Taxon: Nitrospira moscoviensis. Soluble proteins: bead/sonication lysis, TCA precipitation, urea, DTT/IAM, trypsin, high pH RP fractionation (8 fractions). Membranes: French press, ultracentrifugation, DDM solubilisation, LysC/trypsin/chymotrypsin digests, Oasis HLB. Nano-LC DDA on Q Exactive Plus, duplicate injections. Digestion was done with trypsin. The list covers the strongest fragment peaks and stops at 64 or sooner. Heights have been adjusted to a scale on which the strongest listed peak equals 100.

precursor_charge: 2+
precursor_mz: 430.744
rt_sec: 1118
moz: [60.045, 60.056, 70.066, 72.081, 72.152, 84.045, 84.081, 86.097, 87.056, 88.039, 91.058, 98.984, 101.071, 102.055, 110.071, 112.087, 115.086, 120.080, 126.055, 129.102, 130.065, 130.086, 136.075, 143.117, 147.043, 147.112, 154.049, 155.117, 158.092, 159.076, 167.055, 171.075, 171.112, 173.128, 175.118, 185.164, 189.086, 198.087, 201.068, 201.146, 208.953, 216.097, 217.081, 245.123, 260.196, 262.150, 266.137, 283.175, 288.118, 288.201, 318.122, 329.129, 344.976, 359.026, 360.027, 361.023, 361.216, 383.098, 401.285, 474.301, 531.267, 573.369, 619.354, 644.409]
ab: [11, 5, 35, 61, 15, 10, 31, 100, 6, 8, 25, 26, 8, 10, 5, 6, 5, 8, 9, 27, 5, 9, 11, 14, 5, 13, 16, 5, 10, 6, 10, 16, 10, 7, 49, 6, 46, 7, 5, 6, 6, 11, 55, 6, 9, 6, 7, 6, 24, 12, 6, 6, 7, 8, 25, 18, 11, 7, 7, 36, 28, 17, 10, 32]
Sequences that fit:
- SEAVLVSR | high, 99%
Modified residues: none
Bond coverage: 6 of 7
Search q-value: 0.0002
Protein: Type I restriction enzyme endonuclease subunit (NITMOv2_1464, A0A0K2GA96)
Location: 46-53
Organism: Nitrospira moscoviensis
Neutral mass: 859.473 Da
Order not shown by the fragments: S1-E2
Peak assignments: 175.118 [y1] | 262.150 [y2] | 361.216 [y3] | 474.301 [y4] | 573.369 [y5] | 644.409 [y6] | 217.081 [b2] | 288.118 [b3] | 158.092 [y1-NH3] | 245.123 [y2-NH3] | 60.045 [a1] | 189.086 [a2] | 143.117 [internal-AV-CO] | 171.112 [internal-AV] | 72.081 [immonium V] | 84.045 [immonium E-H2O] | 86.097 [immonium L/I] | 102.055 [immonium E] | 112.087 [immonium R-NH3]